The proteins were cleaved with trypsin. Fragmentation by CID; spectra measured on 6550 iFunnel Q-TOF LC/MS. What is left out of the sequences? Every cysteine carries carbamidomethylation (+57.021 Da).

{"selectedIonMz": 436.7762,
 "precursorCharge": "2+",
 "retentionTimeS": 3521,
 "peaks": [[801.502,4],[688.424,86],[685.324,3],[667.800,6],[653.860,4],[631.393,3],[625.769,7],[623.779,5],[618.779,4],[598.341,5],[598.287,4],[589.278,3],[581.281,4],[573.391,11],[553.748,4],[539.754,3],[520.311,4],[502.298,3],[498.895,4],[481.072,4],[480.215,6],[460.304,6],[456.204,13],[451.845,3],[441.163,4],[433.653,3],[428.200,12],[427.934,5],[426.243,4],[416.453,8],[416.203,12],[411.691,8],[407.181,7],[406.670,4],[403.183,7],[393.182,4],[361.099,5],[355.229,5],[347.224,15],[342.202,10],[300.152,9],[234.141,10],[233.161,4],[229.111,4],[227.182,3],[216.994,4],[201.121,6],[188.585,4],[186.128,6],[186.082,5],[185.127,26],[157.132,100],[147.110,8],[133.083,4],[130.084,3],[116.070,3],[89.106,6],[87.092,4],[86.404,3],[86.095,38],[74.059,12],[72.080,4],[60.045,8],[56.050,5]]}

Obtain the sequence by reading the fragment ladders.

Given a precursor m/z of 436.7762 and a charge of 2+, the neutral mass equals 871.538 Da.

y series, read from the C-terminus, beginning at water plus a proton (19.018):
y1 147.110: +128.092 = K
y2 234.141: +87.031 = S
y3 347.224: +113.083 = L/I
y4 460.304: +113.080 = L/I
y5 573.391: +113.087 = L/I
y6 688.424: +115.033 = D
y7 801.502: +113.078 = L/I
Whole peptide (MH+) minus the last y ion: 71.04 = A

b ladder, starting at 1.007 for a proton, read from the N-terminus:
b2 185.127: +184.120 = possibly A + L/I
b3 300.152: +115.025 = D

The matching peptide is AIDLILSK; 871.538 Da is its calculated mass. Caveat: nothing in these steps tells L from I.

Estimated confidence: 0.99
Labelled peaks: 157.132 is a2 | 688.424 is y6 | 86.095 is imm. L/I | 185.127 is b2 | 347.224 is y3 | 573.391 is y5 | 234.141 is y2 | 300.152 is b3 | 147.110 is y1 | 460.304 is y4 | 201.121 is int(LS) | 801.502 is y7 | 130.084 is y1-NH3